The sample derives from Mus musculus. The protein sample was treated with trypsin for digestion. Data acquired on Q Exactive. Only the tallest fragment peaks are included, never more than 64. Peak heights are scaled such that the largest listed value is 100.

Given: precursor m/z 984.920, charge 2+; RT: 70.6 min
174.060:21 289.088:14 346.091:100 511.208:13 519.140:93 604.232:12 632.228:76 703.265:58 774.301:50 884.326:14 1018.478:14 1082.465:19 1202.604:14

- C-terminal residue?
  Lysine [K].

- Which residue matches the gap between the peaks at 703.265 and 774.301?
  gap=71.036; residue=alanine (A); residue mass=71.037

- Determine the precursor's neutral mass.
  1967.825 Da, found by subtracting 1.00728 from the m/z and multiplying the difference by 2.

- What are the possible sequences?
  (ac)-MDDDIAALVVDNGSGM(ox)C(cam)K
Assignment confidence: firm, 99%

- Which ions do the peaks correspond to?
    511.208 y4
  884.326 y8
  1082.465 y10
  174.060 b1
  289.088 b2
  519.140 b4
  632.228 b5
  703.265 b6
  774.301 b7
  604.232 a5
  346.091 internal DDD